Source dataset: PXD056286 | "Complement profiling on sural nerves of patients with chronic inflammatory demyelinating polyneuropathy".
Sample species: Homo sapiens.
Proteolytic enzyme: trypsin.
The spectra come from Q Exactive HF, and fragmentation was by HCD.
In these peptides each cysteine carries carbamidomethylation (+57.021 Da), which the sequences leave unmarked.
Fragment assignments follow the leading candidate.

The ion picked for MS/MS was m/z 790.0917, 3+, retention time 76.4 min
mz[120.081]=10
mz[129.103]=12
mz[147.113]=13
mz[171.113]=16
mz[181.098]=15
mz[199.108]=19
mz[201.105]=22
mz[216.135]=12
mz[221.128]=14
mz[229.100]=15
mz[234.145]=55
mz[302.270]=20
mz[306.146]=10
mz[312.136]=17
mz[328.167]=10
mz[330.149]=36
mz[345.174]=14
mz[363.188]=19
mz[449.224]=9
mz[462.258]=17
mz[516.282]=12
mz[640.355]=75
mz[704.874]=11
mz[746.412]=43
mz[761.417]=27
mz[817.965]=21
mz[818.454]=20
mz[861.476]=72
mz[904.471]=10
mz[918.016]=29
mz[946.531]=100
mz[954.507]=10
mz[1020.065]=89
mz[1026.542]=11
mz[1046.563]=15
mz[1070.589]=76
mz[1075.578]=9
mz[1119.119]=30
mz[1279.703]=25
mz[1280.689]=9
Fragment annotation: 147.113 is y1+, 234.145 is y2+, 363.188 is y3+, 462.258 is y4+, 1026.542 is y10+, 1279.703 is y12+, 640.355 is y12++, 704.874 is y13++, 761.417 is y14++, 817.965 is y15++, 861.476 is y16++, 918.016 is y17++, 946.531 is y18++, 1020.065 is y19++, 1070.589 is y20++, 1119.119 is y21++, 746.412 is y21+++, 229.100 is b2+, 330.149 is b3+, 904.471 is b17++, 129.103 is y1-H2O+, 216.135 is y2-H2O+, 345.174 is y3-H2O+, 312.136 is b3-H2O+, 201.105 is a2+, 171.113 is int GL, 181.098 is int PT-H2O, 199.108 is int PT, 306.146 is int TFG, 516.282 is int PTFGL, 120.081 is imm. F
Matches: {"MPTFGLSLLEPRPAAPEVVESK": "99%"}
Modifications: none | Formula: C107H174N26O32S | Monoisotopic mass: 2367.2508 Da | Intensity explained: 89% | Backbone bonds with an ion: 16 of 21 | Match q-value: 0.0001 | From protein: Periaxin (PRX, Q9BXM0) | Location: 393-414 | Taxon: Homo sapiens